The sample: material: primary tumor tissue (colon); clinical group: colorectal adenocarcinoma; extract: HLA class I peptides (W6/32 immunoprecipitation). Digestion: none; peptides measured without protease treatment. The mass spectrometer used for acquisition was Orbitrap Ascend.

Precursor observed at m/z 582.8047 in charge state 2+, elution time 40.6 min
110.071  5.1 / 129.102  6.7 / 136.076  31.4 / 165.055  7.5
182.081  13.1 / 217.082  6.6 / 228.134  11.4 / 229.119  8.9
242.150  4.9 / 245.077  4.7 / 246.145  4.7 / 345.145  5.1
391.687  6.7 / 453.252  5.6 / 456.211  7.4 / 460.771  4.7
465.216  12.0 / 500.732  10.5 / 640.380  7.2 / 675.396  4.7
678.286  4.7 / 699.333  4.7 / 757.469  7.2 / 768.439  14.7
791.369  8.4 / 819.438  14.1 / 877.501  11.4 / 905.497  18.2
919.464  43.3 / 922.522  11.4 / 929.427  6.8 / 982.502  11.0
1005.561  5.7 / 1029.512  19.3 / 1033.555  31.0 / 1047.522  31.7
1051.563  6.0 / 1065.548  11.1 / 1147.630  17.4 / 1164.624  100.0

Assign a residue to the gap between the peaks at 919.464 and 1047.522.
The difference is 128.058, which corresponds to glutamine (Q), residue mass 128.059.

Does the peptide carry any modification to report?
The answer is no.

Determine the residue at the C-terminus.
V = valine.

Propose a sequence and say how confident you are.
DEYNRLKQV
Confidence in the match: almost certain

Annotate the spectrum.
919.464 is b7; 1047.522 is b8; 136.076 is imm Y; 1029.512 is b8-H2O; 228.134 is y2-H2O; 229.119 is y2-NH3; 791.369 is b6; 757.469 is y6; 217.082 is a2; 246.145 is y2; 245.077 is b2; 678.286 is b5; 460.771 is y7^2+
Looks chimeric with: RLLQEQHQL (2+), giving 640.380 is b5; 768.439 is b6; 905.497 is b7; 1033.555 is b8